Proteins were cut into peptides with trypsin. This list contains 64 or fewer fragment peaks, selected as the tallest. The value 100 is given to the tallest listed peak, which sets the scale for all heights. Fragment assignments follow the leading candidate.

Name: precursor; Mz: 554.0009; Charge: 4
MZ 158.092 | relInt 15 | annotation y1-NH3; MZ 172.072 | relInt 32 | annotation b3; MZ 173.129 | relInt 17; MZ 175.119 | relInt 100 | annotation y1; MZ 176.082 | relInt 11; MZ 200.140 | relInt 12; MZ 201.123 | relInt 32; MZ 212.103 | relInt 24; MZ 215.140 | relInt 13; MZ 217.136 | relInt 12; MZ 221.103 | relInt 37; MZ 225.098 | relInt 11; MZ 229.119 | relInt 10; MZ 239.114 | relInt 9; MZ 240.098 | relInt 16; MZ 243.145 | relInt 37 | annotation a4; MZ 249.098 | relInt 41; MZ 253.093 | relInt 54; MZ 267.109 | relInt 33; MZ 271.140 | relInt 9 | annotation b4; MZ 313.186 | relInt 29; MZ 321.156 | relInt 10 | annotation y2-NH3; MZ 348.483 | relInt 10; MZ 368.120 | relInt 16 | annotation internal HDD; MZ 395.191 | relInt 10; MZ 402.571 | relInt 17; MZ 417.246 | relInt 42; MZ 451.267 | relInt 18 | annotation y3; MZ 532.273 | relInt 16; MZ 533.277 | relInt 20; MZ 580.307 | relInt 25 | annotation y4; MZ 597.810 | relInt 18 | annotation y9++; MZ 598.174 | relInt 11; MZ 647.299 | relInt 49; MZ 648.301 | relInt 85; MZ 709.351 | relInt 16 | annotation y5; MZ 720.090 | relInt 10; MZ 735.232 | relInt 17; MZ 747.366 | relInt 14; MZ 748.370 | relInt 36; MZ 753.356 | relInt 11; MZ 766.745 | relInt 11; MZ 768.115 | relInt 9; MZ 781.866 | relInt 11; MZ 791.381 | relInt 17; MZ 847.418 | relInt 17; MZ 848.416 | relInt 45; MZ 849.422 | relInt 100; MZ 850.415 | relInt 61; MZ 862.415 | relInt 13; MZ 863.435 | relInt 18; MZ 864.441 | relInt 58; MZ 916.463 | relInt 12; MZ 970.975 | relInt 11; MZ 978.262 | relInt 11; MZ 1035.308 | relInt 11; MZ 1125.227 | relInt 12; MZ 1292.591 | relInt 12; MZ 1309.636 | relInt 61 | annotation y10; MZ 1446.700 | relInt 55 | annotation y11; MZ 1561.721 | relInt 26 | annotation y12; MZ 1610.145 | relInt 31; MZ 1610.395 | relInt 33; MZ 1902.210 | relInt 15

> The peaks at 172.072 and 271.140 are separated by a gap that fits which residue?
Measured gap 99.068 versus residue mass 99.068: a match to valine (V).

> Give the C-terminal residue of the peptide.
The residue is arginine (R).

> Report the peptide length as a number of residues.
Residues: 19.

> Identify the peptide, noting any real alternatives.
GGGVEHDDHDDITREELYR (99%)

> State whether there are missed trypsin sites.
1 (after R14).

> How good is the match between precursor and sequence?
Since the calculated m/z is 554.0018, the error works out to -1.6 ppm.

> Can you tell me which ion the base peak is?
m/z 175.119 is y1: the last residue (R), charge 1+.

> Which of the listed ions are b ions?
b3 and b4.